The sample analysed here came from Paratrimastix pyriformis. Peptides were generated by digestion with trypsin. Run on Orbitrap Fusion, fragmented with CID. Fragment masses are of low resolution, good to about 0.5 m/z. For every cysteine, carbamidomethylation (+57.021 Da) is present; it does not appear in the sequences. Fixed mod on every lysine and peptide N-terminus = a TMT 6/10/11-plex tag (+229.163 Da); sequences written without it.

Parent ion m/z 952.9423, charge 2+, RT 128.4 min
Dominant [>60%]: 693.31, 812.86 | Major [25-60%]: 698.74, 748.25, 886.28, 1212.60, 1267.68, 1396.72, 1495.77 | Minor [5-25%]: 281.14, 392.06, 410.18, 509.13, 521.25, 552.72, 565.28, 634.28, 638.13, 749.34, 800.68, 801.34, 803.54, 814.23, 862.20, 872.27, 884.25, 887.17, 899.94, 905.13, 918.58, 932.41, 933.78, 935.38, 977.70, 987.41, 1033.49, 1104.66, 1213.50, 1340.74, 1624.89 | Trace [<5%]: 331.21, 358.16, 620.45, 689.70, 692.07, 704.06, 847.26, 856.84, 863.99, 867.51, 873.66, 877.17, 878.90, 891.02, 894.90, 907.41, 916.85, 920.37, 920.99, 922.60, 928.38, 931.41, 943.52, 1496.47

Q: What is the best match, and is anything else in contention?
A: TFSQPGADAYEVEFD (prob. 99%)

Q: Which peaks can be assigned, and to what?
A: y2 (281.14) | b1 (331.21) | y3-H2O (392.06) | y3 (410.18) | y4 (509.13) | b3 (565.28) | y5 (638.13) | b4 (693.31) | y6 (801.34) | y7 (872.27) | b7 (918.58) | y8 (987.41) | b8 (1033.49) | b9 (1104.66) | y11 (1212.60) | y11 13C (1213.50) | b10 (1267.68) | y12 (1340.74) | b11 (1396.72) | b12 (1495.77) | b13 (1624.89)

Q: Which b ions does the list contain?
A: b1, b3, b4, b7, b8, b9, b10, b11, b12 and b13.